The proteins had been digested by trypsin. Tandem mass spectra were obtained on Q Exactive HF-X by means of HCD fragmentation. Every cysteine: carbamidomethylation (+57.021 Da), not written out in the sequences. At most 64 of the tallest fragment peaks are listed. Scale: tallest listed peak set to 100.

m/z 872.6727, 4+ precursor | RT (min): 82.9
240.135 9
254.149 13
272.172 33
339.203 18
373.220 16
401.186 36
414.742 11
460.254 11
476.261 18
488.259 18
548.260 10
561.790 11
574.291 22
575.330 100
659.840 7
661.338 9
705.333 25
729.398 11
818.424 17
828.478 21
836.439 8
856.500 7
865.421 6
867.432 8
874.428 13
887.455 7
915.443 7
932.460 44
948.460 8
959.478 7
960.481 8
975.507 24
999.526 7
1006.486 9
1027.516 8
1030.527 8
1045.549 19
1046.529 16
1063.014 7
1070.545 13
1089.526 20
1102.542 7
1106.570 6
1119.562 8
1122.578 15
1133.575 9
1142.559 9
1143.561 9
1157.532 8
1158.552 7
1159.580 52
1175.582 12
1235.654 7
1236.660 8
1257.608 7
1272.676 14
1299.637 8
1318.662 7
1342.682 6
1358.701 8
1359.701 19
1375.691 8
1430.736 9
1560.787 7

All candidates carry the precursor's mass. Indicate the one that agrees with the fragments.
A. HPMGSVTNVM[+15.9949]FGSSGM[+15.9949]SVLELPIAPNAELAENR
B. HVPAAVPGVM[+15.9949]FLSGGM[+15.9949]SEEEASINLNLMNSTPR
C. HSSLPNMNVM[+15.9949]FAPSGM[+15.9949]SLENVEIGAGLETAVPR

HVPAAVPGVM[+15.9949]FLSGGM[+15.9949]SEEEASINLNLMNSTPR, listed as B.

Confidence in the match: 99%
Explained peaks: 240.135 (int PAA), 254.149 (int VPG), 272.172 (y2), 339.203 (int VPAA), 373.220 (y3), 401.186 (int PGVM[+15.9949]), 414.742 (b9^2+), 460.254 (y4), 476.261 (b5), 488.259 (b10^2+), 561.790 (b11^2+), 574.291 (y5), 575.330 (b6), 661.338 (int PGVM[+15.9949]FL), 705.333 (y6), 729.398 (b8), 818.424 (y7), 828.478 (b9), 915.443 (y8-NH3), 932.460 (y8), 975.507 (b10), 1027.516 (y9-H2O), 1045.549 (y9), 1122.578 (b11), 1142.559 (y10-NH3), 1143.561 (y10-NH3 13C), 1159.580 (y10), 1235.654 (b12), 1236.660 (b12 13C), 1272.676 (y11), 1342.682 (y12-NH3), 1359.701 (y12), 1430.736 (y13)